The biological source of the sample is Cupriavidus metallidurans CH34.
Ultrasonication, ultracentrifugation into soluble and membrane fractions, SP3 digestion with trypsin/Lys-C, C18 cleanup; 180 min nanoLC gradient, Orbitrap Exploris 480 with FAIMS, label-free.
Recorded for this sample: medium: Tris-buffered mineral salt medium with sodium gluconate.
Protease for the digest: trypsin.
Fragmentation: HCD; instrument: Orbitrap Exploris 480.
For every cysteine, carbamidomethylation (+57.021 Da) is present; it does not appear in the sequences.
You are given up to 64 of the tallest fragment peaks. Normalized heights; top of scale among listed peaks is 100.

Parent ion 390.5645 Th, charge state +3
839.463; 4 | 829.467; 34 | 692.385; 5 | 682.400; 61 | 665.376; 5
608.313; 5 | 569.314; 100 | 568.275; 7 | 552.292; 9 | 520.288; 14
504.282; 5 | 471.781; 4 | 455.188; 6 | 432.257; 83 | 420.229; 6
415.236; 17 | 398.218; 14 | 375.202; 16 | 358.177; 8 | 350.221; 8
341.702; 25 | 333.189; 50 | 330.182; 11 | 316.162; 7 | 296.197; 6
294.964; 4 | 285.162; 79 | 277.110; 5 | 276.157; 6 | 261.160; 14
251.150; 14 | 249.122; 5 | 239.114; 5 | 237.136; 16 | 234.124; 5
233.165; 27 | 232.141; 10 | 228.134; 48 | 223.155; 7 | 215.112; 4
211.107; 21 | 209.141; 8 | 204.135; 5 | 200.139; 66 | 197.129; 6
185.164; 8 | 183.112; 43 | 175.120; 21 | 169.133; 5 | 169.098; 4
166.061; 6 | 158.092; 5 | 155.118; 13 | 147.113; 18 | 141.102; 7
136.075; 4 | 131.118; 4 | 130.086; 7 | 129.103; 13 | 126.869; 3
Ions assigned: [(175.120, "y1"), (232.141, "y2"), (333.189, "y3"), (432.257, "y4"), (569.314, "y5"), (285.162, "y5²⁺"), (682.400, "y6"), (341.702, "y6²⁺"), (829.467, "y7"), (415.236, "y7²⁺"), (471.781, "y8²⁺"), (228.134, "b2"), (158.092, "y1-NH3"), (215.112, "y2-NH3"), (316.162, "y3-NH3"), (552.292, "y5-NH3"), (276.157, "y5-H2O²⁺"), (665.376, "y6-NH3"), (520.288, "y9-NH3²⁺"), (211.107, "b2-NH3"), (200.139, "a2"), (209.141, "internal HV-CO"), (223.155, "internal LH-CO"), (233.165, "internal LF-CO"), (237.136, "internal HV"), (251.150, "internal LH"), (261.160, "internal LF"), (350.221, "internal LHV"), (375.202, "internal NLF"), (398.218, "internal FLH")]
Interpretation: LNLFLHVTGR
Estimated probability: 99%
Modifications: none
Elemental formula: C54H88N16O13
Error: -0.0 ppm
Explained intensity: 77%
Bond coverage: 8 of 9
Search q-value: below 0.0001
Protein match: 4-diphosphocytidyl-2-C-methyl-D-erythritol kinase (ispE, Q1LRQ0)
Observed mass: 1168.672 Da
Order not shown by the fragments: L1-N2